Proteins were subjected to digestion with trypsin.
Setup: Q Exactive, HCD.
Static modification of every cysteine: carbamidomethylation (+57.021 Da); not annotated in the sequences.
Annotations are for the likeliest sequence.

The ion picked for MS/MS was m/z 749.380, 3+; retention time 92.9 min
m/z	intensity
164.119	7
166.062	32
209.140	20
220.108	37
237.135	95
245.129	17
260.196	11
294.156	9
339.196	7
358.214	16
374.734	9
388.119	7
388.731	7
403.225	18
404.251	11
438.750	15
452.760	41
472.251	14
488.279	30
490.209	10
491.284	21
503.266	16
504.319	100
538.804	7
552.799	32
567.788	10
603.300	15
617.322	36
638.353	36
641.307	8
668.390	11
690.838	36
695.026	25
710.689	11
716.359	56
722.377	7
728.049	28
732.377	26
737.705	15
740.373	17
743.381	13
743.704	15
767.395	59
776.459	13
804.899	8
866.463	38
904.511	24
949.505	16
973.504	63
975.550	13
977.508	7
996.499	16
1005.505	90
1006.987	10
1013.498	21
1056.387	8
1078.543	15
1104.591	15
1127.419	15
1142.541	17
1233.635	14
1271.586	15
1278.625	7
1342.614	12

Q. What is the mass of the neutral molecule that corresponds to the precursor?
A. It comes to 2245.118 Da, via (m/z − 1.00728) × 3.

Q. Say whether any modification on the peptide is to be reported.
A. Yes, the peptide has oxidation on M12.

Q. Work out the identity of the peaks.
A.
| m/z | ion |
|---|---|
| 209.140 | a2 |
| 237.135 | b2 |
| 260.196 | y2 |
| 294.156 | b3 |
| 339.196 | b6 2+ |
| 388.731 | b7 2+ |
| 404.251 | y4 |
| 452.760 | b8 2+ |
| 488.279 | b9 2+ |
| 491.284 | y5 |
| 552.799 | b10 2+ |
| 617.322 | b11 2+ |
| 638.353 | y6 |
| 690.838 | b12 2+ |
| 716.359 | y19 3+ |
| 728.049 | prec-CH4SO 3+ |
| 740.373 | b13 2+ |
| 743.381 | prec-H2O 3+ |
| 743.704 | prec-NH3 3+ |
| 767.395 | y7 |
| 776.459 | b7 |
| 804.899 | b14 2+ |
| 866.463 | y8 |
| 904.511 | b8 |
| 949.505 | y9-CH4SO |
| 973.504 | y18-CH4SO 2+ |
| 975.550 | b9 |
| 996.499 | y18-H2O 2+ |
| 1005.505 | y18 2+ |
| 1013.498 | y9 |
| 1078.543 | y10-CH4SO |
| 1104.591 | b10 |
| 1142.541 | y10 |
| 1233.635 | b11 |
| 1271.586 | y11 |
| 1278.625 | y12-CH4SO |
| 1342.614 | y12 |

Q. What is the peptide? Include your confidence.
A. VHGLRNVQAEEM(ox)VEFSSGLK
Chance of being right: 99%